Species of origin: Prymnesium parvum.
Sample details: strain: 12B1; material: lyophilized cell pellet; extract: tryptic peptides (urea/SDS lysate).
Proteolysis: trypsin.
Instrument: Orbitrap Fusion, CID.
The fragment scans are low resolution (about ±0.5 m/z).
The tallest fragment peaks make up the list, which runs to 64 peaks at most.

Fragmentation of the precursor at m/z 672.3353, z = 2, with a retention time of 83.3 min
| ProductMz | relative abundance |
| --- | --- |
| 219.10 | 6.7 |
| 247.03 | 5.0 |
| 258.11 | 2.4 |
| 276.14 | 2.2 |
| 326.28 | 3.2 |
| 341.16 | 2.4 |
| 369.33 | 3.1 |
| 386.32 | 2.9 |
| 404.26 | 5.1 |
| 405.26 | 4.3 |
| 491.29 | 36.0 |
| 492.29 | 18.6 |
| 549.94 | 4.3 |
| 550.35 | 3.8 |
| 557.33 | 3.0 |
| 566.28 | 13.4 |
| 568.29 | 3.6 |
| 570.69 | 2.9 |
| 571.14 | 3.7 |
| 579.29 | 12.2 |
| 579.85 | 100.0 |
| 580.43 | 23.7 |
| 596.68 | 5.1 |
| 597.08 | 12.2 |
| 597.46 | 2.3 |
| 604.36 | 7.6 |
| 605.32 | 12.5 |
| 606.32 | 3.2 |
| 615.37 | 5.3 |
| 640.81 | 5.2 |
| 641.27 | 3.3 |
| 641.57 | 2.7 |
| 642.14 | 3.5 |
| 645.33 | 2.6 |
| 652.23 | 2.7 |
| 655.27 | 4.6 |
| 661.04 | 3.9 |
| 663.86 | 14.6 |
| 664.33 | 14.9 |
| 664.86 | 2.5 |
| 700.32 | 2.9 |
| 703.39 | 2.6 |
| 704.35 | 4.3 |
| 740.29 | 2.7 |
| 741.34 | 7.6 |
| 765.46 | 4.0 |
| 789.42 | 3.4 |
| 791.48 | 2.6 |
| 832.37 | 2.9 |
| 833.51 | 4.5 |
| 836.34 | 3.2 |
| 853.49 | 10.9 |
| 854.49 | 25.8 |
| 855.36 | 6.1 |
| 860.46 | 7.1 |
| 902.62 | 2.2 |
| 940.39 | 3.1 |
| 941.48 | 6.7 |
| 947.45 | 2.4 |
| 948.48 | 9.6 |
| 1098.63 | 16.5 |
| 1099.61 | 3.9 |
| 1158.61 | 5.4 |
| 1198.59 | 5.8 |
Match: DAPLDEVLSQEK
Match confidence: secure
Molecular formula: C57H94N14O23 | Calculated mass: 1342.6616 Da | Cleavages seen: 7 of 11 | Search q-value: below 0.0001 | Species: Prymnesium parvum | Residues whose order the peaks leave open: D1-A2, P3-L4, D5-E6, E11-K12
Marked peaks:
258.11 → y2-H2O
276.14 → y2
369.33 → a4
386.32 → y3-H2O
404.26 → y3
491.29 → y4
579.29 → y10²⁺
604.36 → y5
641.27 → b6
703.39 → y6
740.29 → b7
853.49 → b8
947.45 → y8